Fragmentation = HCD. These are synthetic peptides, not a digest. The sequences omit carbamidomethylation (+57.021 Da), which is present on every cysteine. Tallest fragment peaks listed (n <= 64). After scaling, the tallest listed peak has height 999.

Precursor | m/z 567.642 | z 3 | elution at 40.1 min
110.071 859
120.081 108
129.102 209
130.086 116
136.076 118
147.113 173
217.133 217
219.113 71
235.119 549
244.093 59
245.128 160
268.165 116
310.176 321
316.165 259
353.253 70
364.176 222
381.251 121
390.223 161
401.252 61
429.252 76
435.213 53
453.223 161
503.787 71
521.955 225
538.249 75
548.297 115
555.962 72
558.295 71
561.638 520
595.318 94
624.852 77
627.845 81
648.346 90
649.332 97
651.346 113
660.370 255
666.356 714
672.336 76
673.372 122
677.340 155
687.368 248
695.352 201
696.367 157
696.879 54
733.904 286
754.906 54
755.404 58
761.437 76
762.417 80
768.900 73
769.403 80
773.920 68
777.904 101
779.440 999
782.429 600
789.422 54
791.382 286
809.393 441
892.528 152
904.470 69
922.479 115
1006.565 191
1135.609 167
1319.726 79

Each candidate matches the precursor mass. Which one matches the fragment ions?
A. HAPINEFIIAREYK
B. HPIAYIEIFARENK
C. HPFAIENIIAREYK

C, namely HPFAIENIIAREYK. Matching the b and y ions to the spectrum gives 12 for A, 5 for B and 22 for C.

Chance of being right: 99%
Labelled peaks: 147.113 [y1] | 310.176 [y2] | 595.318 [y4] | 666.356 [y5] | 779.440 [y6] | 390.223 [y6^2] | 892.528 [y7] | 1006.565 [y8] | 503.787 [y8^2] | 1135.609 [y9] | 624.852 [y10^2] | 1319.726 [y11] | 660.370 [y11^2] | 733.904 [y12^2] | 782.429 [y13^2] | 521.955 [y13^3] | 235.119 [b2] | 453.223 [b4] | 695.352 [b6] | 809.393 [b7] | 922.479 [b8] | 696.367 [b12^2] | 777.904 [b13^2] | 129.102 [y1-H2O] | 130.086 [y1-NH3] | 648.346 [y5-H2O] | 649.332 [y5-NH3] | 761.437 [y6-H2O] | 762.417 [y6-NH3] | 773.920 [y13-NH3^2] | 364.176 [b3-H2O] | 435.213 [b4-H2O] | 548.297 [b5-H2O] | 677.340 [b6-H2O] | 791.382 [b7-H2O] | 904.470 [b8-H2O] | 687.368 [b12-H2O^2] | 768.900 [b13-H2O^2] | 561.638 [precursor-H2O^3] | 217.133 [int. PF-CO] | 219.113 [int. FA] | 244.093 [int. EN] | 245.128 [int. PF] | 316.165 [int. PFA] | 429.252 [int. PFAI] | 558.295 [int. PFAIE] | 672.336 [int. PFAIEN] | 110.071 [immonium H] | 120.081 [immonium F] | 136.076 [immonium Y] | 769.403 [b13-H2O^2+i]